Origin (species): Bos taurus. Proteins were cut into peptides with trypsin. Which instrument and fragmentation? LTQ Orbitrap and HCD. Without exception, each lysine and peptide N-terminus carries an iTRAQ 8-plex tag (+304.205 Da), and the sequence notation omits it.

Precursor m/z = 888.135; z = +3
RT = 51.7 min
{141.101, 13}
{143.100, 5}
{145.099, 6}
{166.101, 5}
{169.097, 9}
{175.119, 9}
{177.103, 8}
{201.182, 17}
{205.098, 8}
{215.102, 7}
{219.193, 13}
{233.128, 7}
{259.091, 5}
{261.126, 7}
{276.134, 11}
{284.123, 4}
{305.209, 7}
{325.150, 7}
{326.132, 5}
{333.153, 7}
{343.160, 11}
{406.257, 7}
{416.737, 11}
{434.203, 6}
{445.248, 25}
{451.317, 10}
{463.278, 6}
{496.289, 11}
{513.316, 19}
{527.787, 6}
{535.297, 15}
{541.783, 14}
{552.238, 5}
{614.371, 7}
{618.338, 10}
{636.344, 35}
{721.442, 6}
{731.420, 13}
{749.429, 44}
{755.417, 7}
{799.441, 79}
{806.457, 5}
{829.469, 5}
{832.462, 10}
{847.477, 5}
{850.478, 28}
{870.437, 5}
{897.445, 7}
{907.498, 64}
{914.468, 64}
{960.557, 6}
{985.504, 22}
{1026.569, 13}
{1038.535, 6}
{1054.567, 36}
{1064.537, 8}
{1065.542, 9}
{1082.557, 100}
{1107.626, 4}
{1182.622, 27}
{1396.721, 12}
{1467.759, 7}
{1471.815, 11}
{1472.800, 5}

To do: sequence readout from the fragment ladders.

Precursor neutral mass is 2661.383 Da (m/z 888.135, charge state 3+).

y ions, from the C-terminus, starting at water plus a proton (19.018):
y1 175.119: +156.101 = R
y(n) 513.316: +338.197 = a stretch of undetermined residues
y(n) 614.371: +101.055 = T
y(n) 799.441: +185.070 = a gap (could be A + N, or G + Q, in either order)
y(n) 914.468: +115.027 = maybe D
y(n) 985.504: +71.036 = A
y(n) 1082.557: +97.053 = P
Step from the final y ion to the whole peptide (MH+): 1579.83 = a stretch of undetermined residues

b ions: N-terminus first, starting mass one proton (1.007):
b1 406.257: +405.250 = T with the terminal +304.21
b2 535.297: +129.040 = E
b3 636.344: +101.047 = T
b4 749.429: +113.085 = L/I
b5 850.478: +101.049 = T
b6 907.498: +57.020 = G
b7 1054.567: +147.069 = F
b8 1182.622: +128.055 = Q
b10 1396.721: +214.099 = a gap (could be D + V, in either order)
b11 1467.759: +71.038 = A

Between the cleavages of b 1467.759 and y 1082.557, by the precursor mass: 113.08 = L/I

Putting the steps together: TETLTGFQ<gap 214.099>ALPA<gap 115.027><gap 185.070>T<gap 338.197>R. This is not a full sequence. L = Leu or Ile.

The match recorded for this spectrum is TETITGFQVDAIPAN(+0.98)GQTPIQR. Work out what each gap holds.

VD accounts for the 214.099 gap (calc. 214.095).
N(+0.98) accounts for the 115.027 gap (calc. 115.027).
GQ accounts for the 185.070 gap (calc. 185.080).
PIQ accounts for the 338.197 gap (calc. 338.195).
The whole peptide comes to 2661.392 Da, against 2661.383 measured.

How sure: 99%
Annotated peaks:
141.101: internal PA-CO
169.097: internal PA
175.119: y1
177.103: internal GF-CO
205.098: internal GF
215.102: internal VD
276.134: internal FQ
284.123: internal PAN(+0.98)
305.209: tag ion
333.153: internal GFQ
343.160: internal QVD
406.257: b1
434.203: internal TGFQ
496.289: y4-NH3
513.316: y4
535.297: b2
541.783: y10^2
614.371: y5
618.338: b3-H2O
636.344: b3
721.442: a4
731.420: b4-H2O
749.429: b4
799.441: y7
832.462: b5-H2O
850.478: b5
897.445: y8-NH3
907.498: b6
914.468: y8
985.504: y9
1026.569: a7
1054.567: b7
1064.537: y20^2
1065.542: y10-NH3
1082.557: y10
1182.622: b8
1396.721: b10
1467.759: b11